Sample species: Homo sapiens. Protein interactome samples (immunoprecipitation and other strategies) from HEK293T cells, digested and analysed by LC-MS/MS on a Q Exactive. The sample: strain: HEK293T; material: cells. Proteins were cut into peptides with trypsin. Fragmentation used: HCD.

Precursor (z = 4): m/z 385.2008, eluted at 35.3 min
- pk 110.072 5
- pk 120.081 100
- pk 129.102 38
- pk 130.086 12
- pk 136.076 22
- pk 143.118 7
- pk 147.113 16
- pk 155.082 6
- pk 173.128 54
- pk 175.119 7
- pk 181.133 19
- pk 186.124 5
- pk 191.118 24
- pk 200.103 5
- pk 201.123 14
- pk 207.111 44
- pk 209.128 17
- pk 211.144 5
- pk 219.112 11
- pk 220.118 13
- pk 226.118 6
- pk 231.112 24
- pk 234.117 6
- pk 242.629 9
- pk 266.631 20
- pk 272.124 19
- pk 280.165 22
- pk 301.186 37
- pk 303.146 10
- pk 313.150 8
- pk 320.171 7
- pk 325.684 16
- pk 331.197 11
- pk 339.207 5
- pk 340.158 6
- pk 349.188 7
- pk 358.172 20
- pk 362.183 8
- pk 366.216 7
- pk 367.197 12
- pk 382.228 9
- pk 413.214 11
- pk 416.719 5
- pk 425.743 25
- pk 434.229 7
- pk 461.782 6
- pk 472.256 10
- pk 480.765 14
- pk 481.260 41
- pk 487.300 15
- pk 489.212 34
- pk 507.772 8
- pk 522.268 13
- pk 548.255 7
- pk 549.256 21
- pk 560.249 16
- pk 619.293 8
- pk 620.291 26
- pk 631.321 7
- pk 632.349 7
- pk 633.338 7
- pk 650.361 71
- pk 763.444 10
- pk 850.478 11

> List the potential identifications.
GGKDMAQSIYRPSK
Est. probability: 99%

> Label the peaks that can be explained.
y1-H2O = 129.102 | y1-NH3 = 130.086 | Imm-Y = 136.076 | y1 = 147.113 | b3-NH3 = 226.118 | y5^2 = 325.684 | y3 = 331.197 | b4-H2O = 340.158 | b4 = 358.172 | y6^2 = 382.228 | y7^2 = 425.743 | y8-H2O^2 = 480.765 | y8-NH3^2 = 481.260 | y4 = 487.300 | b5 = 489.212 | b6 = 560.249 | y5-H2O = 632.349 | y5-NH3 = 633.338 | y5 = 650.361 | y6 = 763.444 | y7 = 850.478

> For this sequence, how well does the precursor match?
The error is +1.4 ppm, given a calculated m/z of 385.2002.

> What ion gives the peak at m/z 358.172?
m/z 358.172 corresponds to b4, i.e. the first 4 residues (GGKD), charge 1+.